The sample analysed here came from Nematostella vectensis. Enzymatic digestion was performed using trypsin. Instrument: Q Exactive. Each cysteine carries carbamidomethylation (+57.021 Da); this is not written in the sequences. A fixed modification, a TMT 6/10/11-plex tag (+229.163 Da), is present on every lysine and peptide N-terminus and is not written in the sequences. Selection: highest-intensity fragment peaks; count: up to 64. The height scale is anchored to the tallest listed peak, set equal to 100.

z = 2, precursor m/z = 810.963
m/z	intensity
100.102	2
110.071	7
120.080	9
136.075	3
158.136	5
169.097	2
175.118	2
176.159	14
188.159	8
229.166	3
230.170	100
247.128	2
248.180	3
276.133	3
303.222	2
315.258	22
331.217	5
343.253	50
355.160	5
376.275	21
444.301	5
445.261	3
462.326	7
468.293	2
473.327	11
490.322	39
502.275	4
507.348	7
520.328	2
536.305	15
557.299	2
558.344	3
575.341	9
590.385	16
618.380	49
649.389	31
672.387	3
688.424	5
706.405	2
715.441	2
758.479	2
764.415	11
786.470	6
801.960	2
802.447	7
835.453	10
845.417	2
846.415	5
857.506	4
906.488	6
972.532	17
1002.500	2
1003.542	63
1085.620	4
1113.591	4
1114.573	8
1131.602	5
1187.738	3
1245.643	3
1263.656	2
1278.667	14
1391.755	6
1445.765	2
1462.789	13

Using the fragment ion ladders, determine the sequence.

The precursor ion at m/z 810.963 carries charge 2+, so its neutral mass is 1619.911 Da.

y-ion ladder, read starting at the C-terminus, from H2O plus a proton (19.018):
y1 376.275: +357.257 = K(+229.16)
y2 536.305: +160.030 = C(+57.02)
y3 649.389: +113.084 = L/I
y4 764.415: +115.026 = D
y5 835.453: +71.038 = A
y6 906.488: +71.035 = A
y7 1003.542: +97.054 = P
y8 1131.602: +128.060 = Q
y9 1278.667: +147.065 = F
Interval from the last y ion to the full peptide (MH+): 342.25 = L/I with the terminal +229.16

b ions read from the N-terminal end; the starting point is a proton (1.007):
b1 343.253: +342.246 = L/I with the terminal +229.16
b2 490.322: +147.069 = F
b3 618.380: +128.058 = Q
b5 786.470: +168.090 = possibly A + P
b6 857.506: +71.036 = A
b7 972.532: +115.026 = D
b8 1085.620: +113.088 = L/I
b9 1245.643: +160.023 = C(+57.02)
MH+ - H2O - last b ion: 357.27 = K(+229.16)

The peptide that matches is LFQPAADLCK, with a calculated mass of 1619.911 Da. Telling L from I takes more than these masses.

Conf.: confident, 99%
Peak annotations: 230.170: intact tag; 1003.542: y7; 343.253: b1; 618.380: b3; 490.322: b2; 649.389: y3; 315.258: a1; 376.275: y1; 972.532: b7; 590.385: a3; 536.305: y2; 1278.667: y9; 764.415: y4; 835.453: y5; 120.080: imm(F); 1114.573: y8-NH3; 802.447: prec-NH3++; 462.326: a2; 906.488: y6; 786.470: b5; 1131.602: y8; 355.160: internal-PAAD; 857.506: b6; 1085.620: b8; 1113.591: y8-H2O; 502.275: y7++; 276.133: internal-FQ; 1245.643: b9; 557.299: y8-H2O++; 801.960: prec-H2O++; 169.097: internal-PA; 758.479: a5